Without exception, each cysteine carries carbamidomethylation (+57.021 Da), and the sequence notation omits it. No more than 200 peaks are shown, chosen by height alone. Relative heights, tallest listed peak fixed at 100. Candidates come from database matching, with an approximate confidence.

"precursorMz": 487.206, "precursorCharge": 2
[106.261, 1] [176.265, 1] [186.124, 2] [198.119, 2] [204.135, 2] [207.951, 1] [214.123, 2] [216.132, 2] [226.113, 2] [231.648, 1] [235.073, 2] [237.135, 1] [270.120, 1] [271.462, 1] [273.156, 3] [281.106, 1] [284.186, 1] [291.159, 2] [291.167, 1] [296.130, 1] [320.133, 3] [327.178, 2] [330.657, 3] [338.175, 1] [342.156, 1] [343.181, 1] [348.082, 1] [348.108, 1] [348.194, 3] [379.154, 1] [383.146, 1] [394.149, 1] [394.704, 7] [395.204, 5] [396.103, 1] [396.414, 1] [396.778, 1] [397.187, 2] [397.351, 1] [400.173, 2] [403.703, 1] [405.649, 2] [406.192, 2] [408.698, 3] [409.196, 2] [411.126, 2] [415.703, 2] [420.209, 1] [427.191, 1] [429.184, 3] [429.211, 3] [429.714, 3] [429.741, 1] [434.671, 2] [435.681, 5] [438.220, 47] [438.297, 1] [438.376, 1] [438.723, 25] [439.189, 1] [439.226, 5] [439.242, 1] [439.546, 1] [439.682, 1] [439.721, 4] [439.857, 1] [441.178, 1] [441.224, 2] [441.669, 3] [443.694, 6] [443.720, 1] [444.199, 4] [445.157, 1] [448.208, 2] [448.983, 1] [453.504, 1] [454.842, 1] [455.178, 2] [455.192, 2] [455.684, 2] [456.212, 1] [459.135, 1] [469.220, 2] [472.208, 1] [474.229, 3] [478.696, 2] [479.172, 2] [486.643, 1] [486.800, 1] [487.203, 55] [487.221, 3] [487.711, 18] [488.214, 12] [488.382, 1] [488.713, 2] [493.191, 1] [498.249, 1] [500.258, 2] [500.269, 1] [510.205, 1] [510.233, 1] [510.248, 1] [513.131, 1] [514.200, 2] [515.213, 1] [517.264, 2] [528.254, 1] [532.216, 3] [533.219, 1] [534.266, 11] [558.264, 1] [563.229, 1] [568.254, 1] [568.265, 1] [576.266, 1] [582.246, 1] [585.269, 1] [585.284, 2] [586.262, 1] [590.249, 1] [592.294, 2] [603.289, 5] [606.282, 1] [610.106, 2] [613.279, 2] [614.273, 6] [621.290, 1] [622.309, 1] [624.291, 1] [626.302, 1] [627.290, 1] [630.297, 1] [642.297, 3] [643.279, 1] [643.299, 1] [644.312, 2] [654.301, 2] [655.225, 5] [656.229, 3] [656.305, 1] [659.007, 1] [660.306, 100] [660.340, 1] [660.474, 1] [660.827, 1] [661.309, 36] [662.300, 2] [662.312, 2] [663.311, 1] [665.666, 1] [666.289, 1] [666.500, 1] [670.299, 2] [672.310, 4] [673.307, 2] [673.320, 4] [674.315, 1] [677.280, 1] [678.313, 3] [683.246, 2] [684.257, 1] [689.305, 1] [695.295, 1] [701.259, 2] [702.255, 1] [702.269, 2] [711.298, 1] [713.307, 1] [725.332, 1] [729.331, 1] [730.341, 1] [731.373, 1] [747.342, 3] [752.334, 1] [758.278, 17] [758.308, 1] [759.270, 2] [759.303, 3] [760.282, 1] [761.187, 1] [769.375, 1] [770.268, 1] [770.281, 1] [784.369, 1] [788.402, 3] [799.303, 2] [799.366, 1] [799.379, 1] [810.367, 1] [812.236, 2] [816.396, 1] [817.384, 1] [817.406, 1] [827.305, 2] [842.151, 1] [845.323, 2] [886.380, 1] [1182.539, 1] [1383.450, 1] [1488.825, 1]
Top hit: SKGS[+79.9663]WGSGK - very high, 99%
Modifications: phosphorylation on S4
Elemental formula: C38H61N12O16P
Calculated mass: 972.4066 Da
Explained intensity: 45%
Bond coverage: 8 of 8
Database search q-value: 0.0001
Protein match: Rho GTPase-activating protein 21 (ARHGAP21, Q5T5U3)
Species: Homo sapiens
Labelled peaks: 204.135 = y2, 291.167 = y3, 348.194 = y4, 534.266 = y5, 701.259 = y6, 758.278 = y7, 886.380 = y8, 443.694 = y8^2+, 216.132 = b2, 273.156 = b3, 683.246 = b6, 770.281 = b7, 827.305 = b8, 186.124 = y2-18, 603.289 = y6-98, 660.306 = y7-98, 330.657 = y7-98^2+, 788.402 = y8-98, 394.704 = y8-98^2+, 198.119 = b2-18, 528.254 = b5-98, 585.284 = b6-98, 672.310 = b7-98, 729.331 = b8-98, 405.649 = b8-17^2+, 438.220 = prec-98^2+, 478.696 = prec-17^2+, 395.204 = y8-98^2+ isotope, 438.723 = prec-98^2+ isotope, 439.226 = prec-98^2+ 2nd isotope, 444.199 = y8^2+ isotope, 673.307 = b7-98 isotope, 674.315 = b7-98 2nd isotope, 702.255 = y6 isotope

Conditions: Organism of origin: Homo sapiens. The protease here was trypsin. Analysis was carried out on autoflex.